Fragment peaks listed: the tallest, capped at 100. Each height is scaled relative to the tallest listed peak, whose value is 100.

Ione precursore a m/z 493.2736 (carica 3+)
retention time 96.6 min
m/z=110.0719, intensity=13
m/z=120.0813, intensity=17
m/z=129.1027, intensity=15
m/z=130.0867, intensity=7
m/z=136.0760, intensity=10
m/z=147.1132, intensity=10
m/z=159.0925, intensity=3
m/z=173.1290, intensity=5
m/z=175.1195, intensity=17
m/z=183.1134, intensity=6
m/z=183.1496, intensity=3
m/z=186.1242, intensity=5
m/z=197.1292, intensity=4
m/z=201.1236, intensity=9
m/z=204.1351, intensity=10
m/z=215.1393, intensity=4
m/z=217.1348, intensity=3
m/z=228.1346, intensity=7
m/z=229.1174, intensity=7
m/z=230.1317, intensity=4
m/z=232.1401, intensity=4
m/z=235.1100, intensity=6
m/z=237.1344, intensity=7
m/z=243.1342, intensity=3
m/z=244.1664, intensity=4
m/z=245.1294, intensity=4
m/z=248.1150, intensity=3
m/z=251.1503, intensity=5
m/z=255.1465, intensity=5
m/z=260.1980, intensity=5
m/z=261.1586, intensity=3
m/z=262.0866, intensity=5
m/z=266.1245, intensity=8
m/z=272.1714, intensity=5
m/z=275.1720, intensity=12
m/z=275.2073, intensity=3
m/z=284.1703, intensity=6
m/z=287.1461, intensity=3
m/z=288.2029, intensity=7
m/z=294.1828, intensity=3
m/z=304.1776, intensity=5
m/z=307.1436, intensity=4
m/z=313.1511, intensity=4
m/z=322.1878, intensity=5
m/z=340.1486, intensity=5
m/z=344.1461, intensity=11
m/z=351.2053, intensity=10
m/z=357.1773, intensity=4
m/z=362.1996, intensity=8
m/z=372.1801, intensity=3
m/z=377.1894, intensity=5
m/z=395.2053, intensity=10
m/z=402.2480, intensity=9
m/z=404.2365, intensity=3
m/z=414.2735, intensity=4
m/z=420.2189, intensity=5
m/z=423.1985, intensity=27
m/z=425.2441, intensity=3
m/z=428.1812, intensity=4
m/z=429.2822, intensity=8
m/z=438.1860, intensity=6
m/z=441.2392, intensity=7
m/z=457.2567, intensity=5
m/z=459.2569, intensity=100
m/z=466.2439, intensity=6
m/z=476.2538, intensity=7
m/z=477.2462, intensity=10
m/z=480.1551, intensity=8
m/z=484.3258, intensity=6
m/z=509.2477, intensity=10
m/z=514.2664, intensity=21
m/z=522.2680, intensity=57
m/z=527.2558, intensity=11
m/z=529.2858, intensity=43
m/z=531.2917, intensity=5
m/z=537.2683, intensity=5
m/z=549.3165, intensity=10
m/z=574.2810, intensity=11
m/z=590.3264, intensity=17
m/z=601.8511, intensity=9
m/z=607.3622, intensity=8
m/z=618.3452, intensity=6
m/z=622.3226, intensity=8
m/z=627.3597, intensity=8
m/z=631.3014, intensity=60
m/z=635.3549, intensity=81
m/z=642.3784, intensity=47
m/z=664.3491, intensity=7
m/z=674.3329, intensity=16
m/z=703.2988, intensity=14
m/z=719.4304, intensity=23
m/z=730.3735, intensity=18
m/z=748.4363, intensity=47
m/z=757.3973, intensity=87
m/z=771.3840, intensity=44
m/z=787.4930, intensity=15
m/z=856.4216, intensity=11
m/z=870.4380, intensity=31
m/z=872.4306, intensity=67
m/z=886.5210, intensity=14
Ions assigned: 147.1132 is y1 +K, 204.1351 is y2 +G, 275.1720 is y3 +A, 362.1996 is y4 +S, 459.2569 is y5 +P, 230.1317 is y5 2+, 574.2810 is y6 +D, 631.3014 is y7 +G, 730.3735 is y8 +V, 423.1985 is b4, 522.2680 is b5 +V, 635.3549 is b6 +L, 748.4363 is b7 +L, 129.1027 is y1-H2O, 130.0867 is y1-NH3, 186.1242 is y2-H2O, 357.1773 is y8-NH3 2+, 886.5210 is b9-H2O, 395.2053 is a4, 313.1511 is int PSAG, 110.0719 is H immonium
Call: GDIHVLLVGDPSAGK
Reliability: very high, 99%
Calculated mass: 1476.7936 Da
Bond coverage: 11 of 14
Protein match: DNA replication licensing factor, putative (BN1205_037560, A0A0F7VB69)
Organism: Toxoplasma gondii
Residues whose order the peaks leave open: G1-H4
Likely interfering peptide: LDDLAWPR, charge 2, m/z 493.26; its peaks: 175.1195 is y1, 229.1174 is b2, 272.1714 is y2, 344.1461 is b3, 529.2858 is y4, 757.3973 is y6, 872.4306 is y7

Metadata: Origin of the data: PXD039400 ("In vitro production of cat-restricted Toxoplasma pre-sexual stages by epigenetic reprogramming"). The study covers Homo sapiens and Toxoplasma gondii RH. Recorded for this sample: strain: RH AP2XII-1 mAID / AP2XI-2 mAID; material: infected human foreskin fibroblast cells; genotype: AP2XII-1 and AP2XI-2 conditional double knockdown (auxin-inducible degron); treatment: indole-3-acetic acid (AP2 depletion); time: 48 h; medium: DMEM with 10% fetal bovine serum. Peptides were generated by digestion with trypsin. Analysis was carried out on Q Exactive HF.